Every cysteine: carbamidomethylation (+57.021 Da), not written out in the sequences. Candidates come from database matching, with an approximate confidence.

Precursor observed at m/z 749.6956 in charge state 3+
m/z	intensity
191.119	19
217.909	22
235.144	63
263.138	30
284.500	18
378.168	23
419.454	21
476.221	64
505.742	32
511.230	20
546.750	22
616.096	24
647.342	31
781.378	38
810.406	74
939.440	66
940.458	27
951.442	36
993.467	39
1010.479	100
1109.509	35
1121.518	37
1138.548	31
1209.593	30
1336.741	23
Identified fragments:
235.144,a2
263.138,b2
378.168,b3
505.742,y8²⁺
511.230,b8-NH3²⁺
546.750,b9-NH3²⁺
647.342,y5
781.378,b6
810.406,y6
939.440,y7
993.467,y8-NH3
1010.479,y8
1109.509,b9
1121.518,y9-NH3
1138.548,y9
1209.593,y10
Proposed peptide: VYDKFQQEAQAEYDQTRK (0.99)
Formula: C98H147N27O34 | Calculated monoisotopic mass: 2246.0604 Da | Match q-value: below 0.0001 | From protein: Peptide chain release factor 1 (prfA, A0ABM5M258) | Residues: 276-293 | Measured neutral mass: 2246.065 Da | Residues the ladder does not order: V1-Y2, K4-Q6, Q7-E8, D14-K18

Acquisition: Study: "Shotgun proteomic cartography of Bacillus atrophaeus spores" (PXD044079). Sampled organism(s): Bacillus atrophaeus ATCC 9372. Conditions of this sample: strain: ATCC 9372; material: spores; extract: SDS-PAGE single band, trypsin digest. Enzyme used for proteolysis: trypsin. Spectra from Q Exactive HF.